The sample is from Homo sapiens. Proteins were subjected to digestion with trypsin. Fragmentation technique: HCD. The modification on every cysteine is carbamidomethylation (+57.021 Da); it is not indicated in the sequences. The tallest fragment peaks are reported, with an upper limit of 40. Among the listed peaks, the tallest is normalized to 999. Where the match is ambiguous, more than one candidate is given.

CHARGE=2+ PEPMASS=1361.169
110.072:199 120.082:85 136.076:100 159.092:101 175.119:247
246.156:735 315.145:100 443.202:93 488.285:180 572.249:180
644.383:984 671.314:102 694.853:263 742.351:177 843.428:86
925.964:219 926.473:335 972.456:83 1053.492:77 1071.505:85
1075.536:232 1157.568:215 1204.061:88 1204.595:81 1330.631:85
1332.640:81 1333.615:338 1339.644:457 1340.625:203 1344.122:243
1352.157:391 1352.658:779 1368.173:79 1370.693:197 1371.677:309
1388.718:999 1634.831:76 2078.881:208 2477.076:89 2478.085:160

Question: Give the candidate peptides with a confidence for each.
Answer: WQQEVAETVFDTINAETDRLEAR
Certainty: almost certain
Could also be: n/a

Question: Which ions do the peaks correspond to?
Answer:
175.119 → y1
246.156 → y2
488.285 → y4
644.383 → y5
1388.718 → y12
694.853 → y12^2+
925.964 → y16^2+
1075.536 → y19^2+
315.145 → b2
443.202 → b3
572.249 → b4
671.314 → b5
742.351 → b6
972.456 → b8
1071.505 → b9
1333.615 → b11
843.428 → y7-NH3
1157.568 → y10-NH3
1370.693 → y12-H2O
1371.677 → y12-NH3
1053.492 → b9-H2O
1352.157 → parent-H2O^2+
1352.658 → parent-NH3^2+
120.082 → immonium F
159.092 → immonium W
926.473 → y16^2+ iso1

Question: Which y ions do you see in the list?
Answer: y1, y2, y4, y5, y12, y16 and y19.

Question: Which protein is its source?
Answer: Beta-adrenergic receptor kinase 1 (GRK2, P25098), residues 517 to 539.

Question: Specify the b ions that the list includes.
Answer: b2, b3, b4, b5, b6, b8, b9 and b11.